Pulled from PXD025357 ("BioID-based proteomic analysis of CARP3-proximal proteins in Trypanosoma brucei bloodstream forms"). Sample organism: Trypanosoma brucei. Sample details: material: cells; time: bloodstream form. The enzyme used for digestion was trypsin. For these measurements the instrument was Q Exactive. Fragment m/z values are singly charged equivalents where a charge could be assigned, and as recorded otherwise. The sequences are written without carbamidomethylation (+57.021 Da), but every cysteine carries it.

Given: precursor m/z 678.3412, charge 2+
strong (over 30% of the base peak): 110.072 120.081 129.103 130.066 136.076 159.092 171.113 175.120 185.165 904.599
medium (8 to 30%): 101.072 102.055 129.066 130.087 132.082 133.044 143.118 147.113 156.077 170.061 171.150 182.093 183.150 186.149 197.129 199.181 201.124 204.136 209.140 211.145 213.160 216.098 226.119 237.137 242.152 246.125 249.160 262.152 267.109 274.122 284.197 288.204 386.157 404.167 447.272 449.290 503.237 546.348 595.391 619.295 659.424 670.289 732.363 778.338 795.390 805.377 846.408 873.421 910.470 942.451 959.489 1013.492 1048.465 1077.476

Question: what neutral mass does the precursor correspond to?
1354.668 Da, i.e. (m/z − 1.00728) × 2.

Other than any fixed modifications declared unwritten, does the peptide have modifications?
None to report.

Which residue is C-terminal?
It is lysine (K).

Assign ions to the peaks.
{"147.113": "y(1) +K", "204.136": "y(2) +G", "795.390": "y(8)", "942.451": "y(9) +F", "1013.492": "y(10) +A", "171.113": "b(2) +VA", "242.152": "b(3) +A", "129.103": "y(1)-H2O", "130.087": "y(1)-NH3", "143.118": "a(2)", "120.081": "imm F", "133.044": "imm C(cam)"}

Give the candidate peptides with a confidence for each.
VAATAFGCGFGIGK
Reliability: 0.99

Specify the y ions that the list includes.
y1, y2, y8, y9 and y10.